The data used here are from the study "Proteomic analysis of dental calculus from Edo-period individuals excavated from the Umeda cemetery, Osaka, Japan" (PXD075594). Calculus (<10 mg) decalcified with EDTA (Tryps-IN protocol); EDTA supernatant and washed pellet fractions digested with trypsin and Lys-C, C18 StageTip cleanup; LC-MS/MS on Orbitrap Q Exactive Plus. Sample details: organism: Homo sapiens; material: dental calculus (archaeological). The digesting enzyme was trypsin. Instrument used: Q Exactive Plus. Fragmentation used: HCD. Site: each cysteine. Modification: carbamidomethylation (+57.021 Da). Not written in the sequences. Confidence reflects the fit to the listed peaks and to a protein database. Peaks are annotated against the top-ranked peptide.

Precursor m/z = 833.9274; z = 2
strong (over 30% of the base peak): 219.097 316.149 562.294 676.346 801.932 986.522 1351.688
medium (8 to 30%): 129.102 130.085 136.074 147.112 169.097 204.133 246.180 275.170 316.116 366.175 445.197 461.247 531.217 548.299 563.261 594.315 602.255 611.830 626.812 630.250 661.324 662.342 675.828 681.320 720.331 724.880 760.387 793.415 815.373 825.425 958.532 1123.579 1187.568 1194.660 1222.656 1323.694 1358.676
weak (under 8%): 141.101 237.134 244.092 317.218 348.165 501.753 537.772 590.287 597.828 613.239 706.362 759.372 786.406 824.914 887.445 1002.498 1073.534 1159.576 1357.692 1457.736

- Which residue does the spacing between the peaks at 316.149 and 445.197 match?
  Peak-to-peak difference 129.048; matches glutamate (E), residue mass 129.043.

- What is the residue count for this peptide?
  The peptide has 16 residues.

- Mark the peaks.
  y2 at 219.097; y3 at 316.149; y4 at 445.197; y6 at 681.320; b8 at 786.406; b9 at 887.445; b10 at 986.522; b11 at 1123.579; b11^2+ at 562.294; b12 at 1222.656; b12^2+ at 611.830; b13 at 1351.688; b13^2+ at 676.346; b14^2+ at 724.880; b15^2+ at 760.387; b2-H2O at 169.097; a10 at 958.532; a12 at 1194.660; a13 at 1323.694; precursor-H2O^2+ at 824.914; precursor-NH3^2+ at 825.425; int(VH) at 237.134; int(HVE-H2O) at 348.165; int(HVE) at 366.175

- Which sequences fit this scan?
  VSVGGRTQ(+0.98)TVHVEPAE (confidence 90%)

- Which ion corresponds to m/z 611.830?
  The ion at m/z 611.830 is b12^2+, corresponding to the first 12 residues (VSVGGRTQTVHV), charge 2+.

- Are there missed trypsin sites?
  Count: 1. Location: after R6.

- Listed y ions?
  y2, y3, y4 and y6.

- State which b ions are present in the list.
  b8, b9, b10, b11, b12, b13, b14 and b15.